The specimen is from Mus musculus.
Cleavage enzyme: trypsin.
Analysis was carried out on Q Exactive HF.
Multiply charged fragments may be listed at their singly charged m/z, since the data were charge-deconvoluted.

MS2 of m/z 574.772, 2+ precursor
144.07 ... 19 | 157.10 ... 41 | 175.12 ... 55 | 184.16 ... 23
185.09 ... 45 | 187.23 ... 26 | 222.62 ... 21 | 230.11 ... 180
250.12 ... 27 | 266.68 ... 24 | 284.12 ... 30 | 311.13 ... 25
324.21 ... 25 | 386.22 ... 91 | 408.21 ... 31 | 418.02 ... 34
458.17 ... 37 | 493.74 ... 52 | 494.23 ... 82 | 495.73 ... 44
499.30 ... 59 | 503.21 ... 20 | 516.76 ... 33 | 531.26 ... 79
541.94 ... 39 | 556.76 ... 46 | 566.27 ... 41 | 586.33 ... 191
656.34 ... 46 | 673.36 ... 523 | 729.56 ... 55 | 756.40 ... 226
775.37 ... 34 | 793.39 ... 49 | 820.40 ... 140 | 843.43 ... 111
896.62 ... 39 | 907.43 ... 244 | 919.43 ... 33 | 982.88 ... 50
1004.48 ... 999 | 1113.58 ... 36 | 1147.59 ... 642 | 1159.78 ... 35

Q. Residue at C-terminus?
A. Asparagine, symbol N.

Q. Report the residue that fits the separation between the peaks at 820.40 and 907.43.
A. Taking the difference yields 87.03, in agreement with serine (S), residue mass 87.03.

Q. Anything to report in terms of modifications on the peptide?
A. Yes: oxidation on M5.

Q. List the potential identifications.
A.
* SGPSM(ox)SSLRPN: 0.99

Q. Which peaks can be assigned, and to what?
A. 230.11 is y2 | 386.22 is y3 | 499.30 is y4 | 586.33 is y5 | 673.36 is y6 | 820.40 is y7 | 907.43 is y8 | 1004.48 is y9 | 531.26 is y10^2 | 919.43 is b9 | 656.34 is y6-17 | 756.40 is y7-64 | 843.43 is y8-64 | 493.74 is y9-18^2 | 494.23 is y9-17^2 | 311.13 is b4-18 | 458.17 is b5-18 | 157.10 is internal-PS-28 | 185.09 is internal-PS

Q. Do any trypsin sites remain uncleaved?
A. The peptide contains none.

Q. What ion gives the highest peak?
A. Assignment for m/z 1004.48: y9, i.e. the last 9 residues (PSMSSLRPN), charge 1+.

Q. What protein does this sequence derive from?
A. Isoform 3 of Elongation factor 1-delta (Eef1d, P57776-3), residues 367 to 377; it is shared, with other genes numbering 1.

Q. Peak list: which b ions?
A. b9.